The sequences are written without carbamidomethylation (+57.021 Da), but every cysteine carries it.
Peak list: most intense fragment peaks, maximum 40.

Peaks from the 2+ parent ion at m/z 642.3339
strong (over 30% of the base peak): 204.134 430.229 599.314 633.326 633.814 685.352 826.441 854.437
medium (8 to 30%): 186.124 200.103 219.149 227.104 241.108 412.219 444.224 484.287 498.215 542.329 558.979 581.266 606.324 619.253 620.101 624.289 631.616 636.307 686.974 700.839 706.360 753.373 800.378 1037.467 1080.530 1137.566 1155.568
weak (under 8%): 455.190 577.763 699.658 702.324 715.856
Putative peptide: RLVDDPSAPEGK
Match probability: 90%
Mods: none; Elemental formula: C54H90N16O20; Monoisotopic mass: 1282.6517 Da; Error: +1.2 ppm; Explained intensity: 69%; Backbone bonds with an ion: 4 of 11; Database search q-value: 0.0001; Taxon: Toxoplasma gondii; Measured neutral mass: 1282.653 Da
Fragment assignments:
ion	m/z
y2-H2O	186.124
y2	204.134
internal-PE	227.104
y4-H2O	412.219
y4	430.229
b4	484.287
b5	599.314
p-H2O²⁺	633.326
p-NH3²⁺	633.814
y7	685.352
y8	800.378
a8	826.441
b8	854.437
b10	1080.530

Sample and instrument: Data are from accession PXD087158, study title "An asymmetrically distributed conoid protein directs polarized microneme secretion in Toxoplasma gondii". Organism of origin: Toxoplasma gondii ME49. Experimental condition: extract: streptavidin enrichment of biotinylated proteins, in-gel tryptic digest. Protease: trypsin.